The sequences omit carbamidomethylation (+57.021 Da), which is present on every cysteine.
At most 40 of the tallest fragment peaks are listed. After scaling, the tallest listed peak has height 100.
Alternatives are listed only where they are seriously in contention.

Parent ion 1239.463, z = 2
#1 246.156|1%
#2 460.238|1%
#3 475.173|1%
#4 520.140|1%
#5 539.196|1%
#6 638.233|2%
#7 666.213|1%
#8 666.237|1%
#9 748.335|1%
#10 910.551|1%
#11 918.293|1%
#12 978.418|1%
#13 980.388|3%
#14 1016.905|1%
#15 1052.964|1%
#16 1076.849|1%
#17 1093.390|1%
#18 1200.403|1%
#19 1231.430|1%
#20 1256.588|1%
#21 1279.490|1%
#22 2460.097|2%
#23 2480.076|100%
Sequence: DQCDFPEFCN(+0.98)GETEGCAPDTK
Assignment confidence: leaning
Peak labels: 460.24 y4+ | 666.21 b5+ | 748.34 y7+ | 978.42 y9+ | 980.39 y17++ | 1279.49 y12+

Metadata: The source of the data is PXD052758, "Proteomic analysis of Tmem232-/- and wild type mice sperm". Organism of origin: Mus musculus. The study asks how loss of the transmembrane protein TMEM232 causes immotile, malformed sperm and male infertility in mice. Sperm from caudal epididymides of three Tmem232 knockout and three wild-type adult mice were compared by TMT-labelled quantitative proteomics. Sperm lysed in 8 M urea with protease inhibitors, sonicated, BCA-quantified, trypsin-digested, TMT-labelled; UPLC coupled to timsTOF Pro; MaxQuant search against UniProt mouse. The sample: material: sperm from caudal epididymis; time: 8 weeks old; multiplexed genotypes: Tmem232 knockout and wild type. The digesting enzyme was trypsin. Spectra were acquired on timsTOF Pro. Fragments with a clear isotope pattern were recalculated as singly charged ions.